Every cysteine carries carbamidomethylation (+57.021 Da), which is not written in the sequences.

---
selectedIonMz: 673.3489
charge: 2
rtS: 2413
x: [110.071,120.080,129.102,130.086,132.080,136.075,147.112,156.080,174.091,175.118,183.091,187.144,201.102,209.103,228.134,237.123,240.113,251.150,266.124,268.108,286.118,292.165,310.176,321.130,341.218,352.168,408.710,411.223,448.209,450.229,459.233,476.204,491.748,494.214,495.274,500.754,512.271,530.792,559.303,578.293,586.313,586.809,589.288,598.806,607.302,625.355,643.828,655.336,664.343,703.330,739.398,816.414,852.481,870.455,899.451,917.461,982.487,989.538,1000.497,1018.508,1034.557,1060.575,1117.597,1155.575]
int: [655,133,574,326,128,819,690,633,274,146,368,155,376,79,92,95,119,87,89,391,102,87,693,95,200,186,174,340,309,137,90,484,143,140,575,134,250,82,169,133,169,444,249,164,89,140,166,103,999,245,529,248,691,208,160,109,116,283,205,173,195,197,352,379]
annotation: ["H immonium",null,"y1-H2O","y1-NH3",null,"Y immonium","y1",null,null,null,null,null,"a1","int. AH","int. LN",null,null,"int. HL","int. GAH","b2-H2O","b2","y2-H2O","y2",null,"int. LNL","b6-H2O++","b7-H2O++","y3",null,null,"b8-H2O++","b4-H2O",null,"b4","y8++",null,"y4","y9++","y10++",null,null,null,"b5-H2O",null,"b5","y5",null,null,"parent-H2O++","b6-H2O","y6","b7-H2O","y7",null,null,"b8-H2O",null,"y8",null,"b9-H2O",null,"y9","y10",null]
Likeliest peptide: [Acetyl]-WGAHLNLTTYK (confidence 0.90)
Mods: acetylation on the N-terminus; Molecular formula: C63H92N16O17; Error: +0.5 ppm; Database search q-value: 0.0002; Order not shown by the fragments: none

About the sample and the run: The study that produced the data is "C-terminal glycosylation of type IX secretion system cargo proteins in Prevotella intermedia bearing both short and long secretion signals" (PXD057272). In terms of species, the sample is from Prevotella intermedia ATCC 25611 = DSM 20706. The sample: strain: ATCC 25611; medium: brain-heart infusion and tryptic soy broth with hemin, vitamin K and cysteine; time: 24 h growth. Enzyme: trypsin. The mass spectrometer used for acquisition was Orbitrap Fusion Lumos.